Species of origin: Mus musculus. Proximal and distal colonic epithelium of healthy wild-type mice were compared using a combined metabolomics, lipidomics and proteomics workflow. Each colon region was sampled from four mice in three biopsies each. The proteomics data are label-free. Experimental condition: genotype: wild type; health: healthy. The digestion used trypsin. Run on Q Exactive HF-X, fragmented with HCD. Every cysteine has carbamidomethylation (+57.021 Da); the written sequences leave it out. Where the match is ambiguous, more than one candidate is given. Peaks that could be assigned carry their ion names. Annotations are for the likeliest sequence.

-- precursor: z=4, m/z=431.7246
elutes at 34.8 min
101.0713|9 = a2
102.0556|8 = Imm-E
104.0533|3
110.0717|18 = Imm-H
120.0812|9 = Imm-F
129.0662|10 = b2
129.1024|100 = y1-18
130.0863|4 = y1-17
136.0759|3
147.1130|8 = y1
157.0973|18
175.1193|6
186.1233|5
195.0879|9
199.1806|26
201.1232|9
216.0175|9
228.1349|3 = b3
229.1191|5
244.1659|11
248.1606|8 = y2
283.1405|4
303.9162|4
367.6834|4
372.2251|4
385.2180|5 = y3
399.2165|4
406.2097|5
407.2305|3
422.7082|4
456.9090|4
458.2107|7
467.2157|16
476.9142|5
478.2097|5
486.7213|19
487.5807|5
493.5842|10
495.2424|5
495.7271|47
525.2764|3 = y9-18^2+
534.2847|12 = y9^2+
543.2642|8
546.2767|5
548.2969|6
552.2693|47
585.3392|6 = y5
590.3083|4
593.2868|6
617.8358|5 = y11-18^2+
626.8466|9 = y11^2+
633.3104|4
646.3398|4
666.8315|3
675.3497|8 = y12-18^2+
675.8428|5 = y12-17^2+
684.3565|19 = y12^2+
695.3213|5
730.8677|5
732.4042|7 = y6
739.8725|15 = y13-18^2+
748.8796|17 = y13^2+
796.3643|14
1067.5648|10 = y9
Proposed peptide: AGVEN(+0.98)GKPTHFTVHTK, 99%
Molecular formula: C76H118N22O24
Theoretical neutral mass: 1722.8689 Da
Error: +0.2 ppm
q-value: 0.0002
Source protein: Filamin-B (Flnb, Q80X90)
Species: Mus musculus
Precursor neutral mass: 1722.869 Da